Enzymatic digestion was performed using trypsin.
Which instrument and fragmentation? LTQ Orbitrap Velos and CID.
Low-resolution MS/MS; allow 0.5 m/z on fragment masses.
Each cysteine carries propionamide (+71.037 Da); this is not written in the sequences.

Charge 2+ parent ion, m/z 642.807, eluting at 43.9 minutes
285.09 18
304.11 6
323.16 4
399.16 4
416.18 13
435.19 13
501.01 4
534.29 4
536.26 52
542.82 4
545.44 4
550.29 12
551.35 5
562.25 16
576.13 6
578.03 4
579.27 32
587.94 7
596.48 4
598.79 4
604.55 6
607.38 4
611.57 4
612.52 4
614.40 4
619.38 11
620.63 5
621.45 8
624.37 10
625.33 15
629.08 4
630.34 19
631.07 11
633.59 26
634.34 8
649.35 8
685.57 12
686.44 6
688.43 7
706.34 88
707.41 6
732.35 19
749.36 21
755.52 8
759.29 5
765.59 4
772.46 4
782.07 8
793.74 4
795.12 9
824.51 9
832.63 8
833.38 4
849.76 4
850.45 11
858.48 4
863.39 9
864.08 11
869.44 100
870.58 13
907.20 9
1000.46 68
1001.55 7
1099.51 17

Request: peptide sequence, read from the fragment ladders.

With m/z 642.807 and charge 2+, the precursor has a neutral mass of 1283.599 Da.

y series read C-terminus first; origin at water plus a proton (19.018):
y2 304.11: +285.09 = possibly E + R, or V + W (order not shown)
y3 435.19: +131.08 = M
y4 536.26: +101.07 = T
y5 649.35: +113.09 = L/I
y6 706.34: +56.99 = G
y7 869.44: +163.10 = Y
y8 1000.46: +131.02 = M
y9 1099.51: +99.05 = V
Subtract the last y ion from the whole peptide (MH+): 185.10 = possibly A + N, or G + K/Q (order not shown)

b series, read from the N-terminus, beginning at a proton (1.007):
b ion 285.09: +284.08 = possibly F + H, or H + M(+15.99), or K/Q + R (order not shown)
b ion 416.18: +131.09 = M
b ion 579.27: +163.09 = Y
b ion 749.36: +170.09 = possibly A + V, or G + L/I (order not shown)
b ion 850.45: +101.09 = T
Subtract the last b ion from the whole peptide (MH+, less water): 416.15 = a gap that this step does not resolve

These singly charged ions give only part of the sequence: [185.10 Da]VMYGLTM[285.09 Da]. Mass does not tell L from I, so L stands for either.

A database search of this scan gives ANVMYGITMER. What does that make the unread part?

185.10: AN, 185.080 by calculation
285.09: ER, 285.144 by calculation
The peptide's calculated mass is 1283.600 Da.

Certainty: 99%
Assigned peaks:
304.11: y2
435.19: y3
536.26: y4
649.35: y5
706.34: y6
869.44: y7
1000.46: y8
1099.51: y9
550.29: y9++
607.38: y10++
285.09: b3
416.18: b4
579.27: b5
749.36: b7
850.45: b8
688.43: y6-H2O
399.16: b4-NH3
562.25: b5-NH3
732.35: b7-NH3
707.41: y6 iso1
870.58: y7 iso1
1001.55: y8 iso1